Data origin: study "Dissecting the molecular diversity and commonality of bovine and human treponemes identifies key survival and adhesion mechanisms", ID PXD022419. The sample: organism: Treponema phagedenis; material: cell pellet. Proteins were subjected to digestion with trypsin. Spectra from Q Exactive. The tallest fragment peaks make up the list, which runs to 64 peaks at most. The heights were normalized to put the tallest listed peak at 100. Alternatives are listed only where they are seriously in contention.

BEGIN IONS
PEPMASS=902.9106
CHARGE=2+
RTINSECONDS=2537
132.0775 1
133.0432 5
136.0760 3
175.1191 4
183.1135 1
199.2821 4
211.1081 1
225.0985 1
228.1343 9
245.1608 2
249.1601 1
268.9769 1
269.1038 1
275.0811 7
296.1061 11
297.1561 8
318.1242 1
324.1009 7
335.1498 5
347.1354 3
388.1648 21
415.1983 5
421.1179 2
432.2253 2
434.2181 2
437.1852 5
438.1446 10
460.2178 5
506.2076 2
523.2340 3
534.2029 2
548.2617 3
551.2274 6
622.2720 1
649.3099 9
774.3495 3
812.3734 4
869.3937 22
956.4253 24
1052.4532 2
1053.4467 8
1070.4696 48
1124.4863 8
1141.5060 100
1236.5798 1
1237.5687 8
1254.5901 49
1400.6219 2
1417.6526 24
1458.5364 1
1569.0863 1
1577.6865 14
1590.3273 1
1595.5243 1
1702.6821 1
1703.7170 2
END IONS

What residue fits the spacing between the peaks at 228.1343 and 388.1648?
The gap equals 160.0305 and corresponds to cysteine (C) with carbamidomethylation, which has a residue mass of 160.0306.

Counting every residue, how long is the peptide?
It has 15 residues.

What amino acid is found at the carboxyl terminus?
Arginine (R).

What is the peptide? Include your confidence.
  INC[Carbamidomethyl]YIANSGYTNVC[Carbamidomethyl]R 0.99

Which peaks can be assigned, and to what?
175.1191 = y(1), 335.1498 = y(2), 434.2181 = y(3), 548.2617 = y(4), 649.3099 = y(5), 812.3734 = y(6), 869.3937 = y(7), 956.4253 = y(8), 1070.4696 = y(9), 1141.5060 = y(10), 1254.5901 = y(11), 1417.6526 = y(12), 1577.6865 = y(13), 228.1343 = b(2), 388.1648 = b(3), 551.2274 = b(4), 318.1242 = y(2)-NH3, 1052.4532 = y(9)-H2O, 1053.4467 = y(9)-NH3, 1124.4863 = y(10)-NH3, 1236.5798 = y(11)-H2O, 1237.5687 = y(11)-NH3, 1400.6219 = y(12)-NH3, 211.1081 = b(2)-NH3, 534.2029 = b(4)-NH3, 523.2340 = a(4), 275.0811 = internal NC[Carbamidomethyl], 296.1061 = internal C[Carbamidomethyl]Y-CO, 324.1009 = internal C[Carbamidomethyl]Y, 437.1852 = internal C[Carbamidomethyl]YI, 438.1446 = internal NC[Carbamidomethyl]Y, 133.0432 = Imm-C(cam), 136.0760 = Imm-Y

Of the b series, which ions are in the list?
b2, b3 and b4.

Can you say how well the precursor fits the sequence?
m/z (calc) = 902.9089; error = +1.9 ppm.

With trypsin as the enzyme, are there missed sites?
No missed sites.

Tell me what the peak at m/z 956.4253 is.
m/z 956.4253 represents y(8), namely the last 8 residues (SGYTNVCR), charge 1+.